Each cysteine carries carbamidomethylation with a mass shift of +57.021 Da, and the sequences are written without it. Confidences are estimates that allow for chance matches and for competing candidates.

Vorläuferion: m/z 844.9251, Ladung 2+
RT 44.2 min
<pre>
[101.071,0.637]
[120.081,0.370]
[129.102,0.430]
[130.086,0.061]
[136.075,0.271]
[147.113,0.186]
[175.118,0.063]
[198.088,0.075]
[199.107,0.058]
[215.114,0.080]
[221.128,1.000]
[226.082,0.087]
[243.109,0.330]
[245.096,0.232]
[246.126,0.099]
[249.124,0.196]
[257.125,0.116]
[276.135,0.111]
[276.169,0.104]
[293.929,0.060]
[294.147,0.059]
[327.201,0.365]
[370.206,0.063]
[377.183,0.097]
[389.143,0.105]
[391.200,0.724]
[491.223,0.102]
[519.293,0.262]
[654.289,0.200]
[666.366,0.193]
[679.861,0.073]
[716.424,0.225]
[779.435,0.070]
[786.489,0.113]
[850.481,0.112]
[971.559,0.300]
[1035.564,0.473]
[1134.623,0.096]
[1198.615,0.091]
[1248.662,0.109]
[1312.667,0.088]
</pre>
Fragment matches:
y1+ +K: 147.113
y2+ +M[Oxidation]: 294.147
y3+ +P: 391.200
y4+ +K: 519.293
y5+ +F: 666.366
y6+ +L: 779.435
y7+ +A: 850.481
y9+ +GQ: 1035.564
y10+ +Y: 1198.615
y11+ +N: 1312.667
b2+ +TF: 249.124
b3+ +Q: 377.183
b4+ +N: 491.223
b5+ +Y: 654.289
y1-H2O+: 129.102
y1-NH3+: 130.086
y2-H2O+: 276.135
y3-CH4SO+: 327.201
y7-CH4SO+: 786.489
y9-CH4SO+: 971.559
y10-CH4SO+: 1134.623
y11-CH4SO+: 1248.662
a2+: 221.128
int QN-CO: 215.114
int QN: 243.109
int PM[Oxidation]: 245.096
int GQA: 257.125
int FK: 276.169
int GQAL: 370.206
Q immonium: 101.071
F immonium: 120.081
Y immonium: 136.075
Peptide candidates:
1) TFQNYGQALFKPM[Oxidation]K - 95%
PTMs: oxidation on M13; Molecular formula: C78H117N19O21S; Calculated mass: 1687.8392 Da; Cleavages seen: 11 of 13; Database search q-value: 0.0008; Source protein: Extracellular serine/threonine protein kinase FAM20C (FAM20C, Q8IXL6); Taxon: Homo sapiens; Measured neutral mass: 1687.836 Da; Specificity: one end was not made by the enzyme

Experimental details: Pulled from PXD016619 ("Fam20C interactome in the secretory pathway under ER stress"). In terms of species, the sample is from Homo sapiens. Sample conditions: strain: HepG2; material: cells; genotype: FLAG-tagged Fam20C overexpression; extract: anti-FLAG immunoprecipitation, in-gel digest. Proteins were cut into peptides with trypsin. Spectra were recorded on Q Exactive using HCD fragmentation.